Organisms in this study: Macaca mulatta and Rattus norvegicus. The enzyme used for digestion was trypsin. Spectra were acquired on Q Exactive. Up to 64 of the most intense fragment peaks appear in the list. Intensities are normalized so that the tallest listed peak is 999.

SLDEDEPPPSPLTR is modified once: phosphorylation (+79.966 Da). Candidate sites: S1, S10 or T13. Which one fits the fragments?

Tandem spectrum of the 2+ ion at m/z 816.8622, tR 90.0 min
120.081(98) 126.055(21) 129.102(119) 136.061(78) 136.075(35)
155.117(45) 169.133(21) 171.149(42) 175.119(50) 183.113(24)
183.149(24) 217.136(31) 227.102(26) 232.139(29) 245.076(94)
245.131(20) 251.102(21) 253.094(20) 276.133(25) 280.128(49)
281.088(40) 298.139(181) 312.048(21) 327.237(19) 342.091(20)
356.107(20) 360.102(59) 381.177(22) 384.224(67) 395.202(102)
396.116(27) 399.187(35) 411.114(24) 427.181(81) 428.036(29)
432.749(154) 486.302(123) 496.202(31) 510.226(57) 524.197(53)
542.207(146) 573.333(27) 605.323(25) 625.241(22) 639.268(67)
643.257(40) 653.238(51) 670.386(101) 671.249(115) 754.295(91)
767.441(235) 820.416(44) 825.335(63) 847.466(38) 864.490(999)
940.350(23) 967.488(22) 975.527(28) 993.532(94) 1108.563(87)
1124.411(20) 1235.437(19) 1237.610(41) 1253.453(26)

It is S1, and not S10, that fits y8 2+ at 432.749, y7 at 767.441 and y8 at 864.490. y8 2+ at 432.749, y7 at 767.441 and y8 at 864.490 can be matched with the modification on S1, but not with it on T13. The peptide is S[Phospho]LDEDEPPPSPLTR, with the modification on S1.

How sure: high
Annotated peaks: 175.119 (y1) | 183.113 (b2-H3PO4) | 227.102 (internal EP) | 245.076 (internal DE) | 253.094 (a2) | 281.088 (b2) | 298.139 (b3-H3PO4) | 342.091 (internal DED-H2O) | 360.102 (internal DED) | 384.224 (y7 2+) | 396.116 (b3) | 427.181 (b4-H3PO4) | 432.749 (y8 2+) | 486.302 (y4) | 542.207 (b5-H3PO4) | 573.333 (y5) | 670.386 (y6) | 671.249 (b6-H3PO4) | 767.441 (y7) | 847.466 (y8-NH3) | 864.490 (y8) | 975.527 (y9-H2O) | 993.532 (y9) | 1108.563 (y10) | 1237.610 (y11)